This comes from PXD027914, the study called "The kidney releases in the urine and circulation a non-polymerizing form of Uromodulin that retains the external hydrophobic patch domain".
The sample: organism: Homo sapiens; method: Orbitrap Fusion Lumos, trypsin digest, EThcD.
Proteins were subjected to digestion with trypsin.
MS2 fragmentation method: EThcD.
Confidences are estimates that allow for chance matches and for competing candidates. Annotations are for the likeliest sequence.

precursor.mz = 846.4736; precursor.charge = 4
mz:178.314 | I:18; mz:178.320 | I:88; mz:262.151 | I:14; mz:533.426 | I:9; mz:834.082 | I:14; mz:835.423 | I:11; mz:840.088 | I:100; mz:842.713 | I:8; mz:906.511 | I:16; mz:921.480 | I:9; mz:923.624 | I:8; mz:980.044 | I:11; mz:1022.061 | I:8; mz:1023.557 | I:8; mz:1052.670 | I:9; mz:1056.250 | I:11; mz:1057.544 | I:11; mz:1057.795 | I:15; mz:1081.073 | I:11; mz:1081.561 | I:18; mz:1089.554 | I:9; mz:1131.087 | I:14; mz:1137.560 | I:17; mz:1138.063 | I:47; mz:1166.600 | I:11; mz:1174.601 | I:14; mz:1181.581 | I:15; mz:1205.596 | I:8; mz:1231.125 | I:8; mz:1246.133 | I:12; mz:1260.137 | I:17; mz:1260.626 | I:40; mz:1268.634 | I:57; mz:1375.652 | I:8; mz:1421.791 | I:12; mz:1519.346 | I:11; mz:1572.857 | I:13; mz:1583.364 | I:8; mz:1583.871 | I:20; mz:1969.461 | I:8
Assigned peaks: 1174.60 y21 2+; 906.51 z16 2+; 980.04 z17 2+ +F; 1023.56 z18 2+ +S; 1081.07 z19 2+ +D; 1166.60 z21 2+ +NG; 1231.13 z22 2+ +E; 923.62 c8; 1052.67 c9 +E; 1572.86 c14; 1022.06 c18 2+; 1519.35 c27 2+; 1583.87 c28 2+ +E; 1056.25 c28 3+
Candidates, best first:
1) DLLPLILKENGDSFNIKDLLRPATFVPESK, 0.90
Mods: none | Precursor error: +3.1 ppm | Bond coverage: 9 of 29 | Observed mass: 3381.865 Da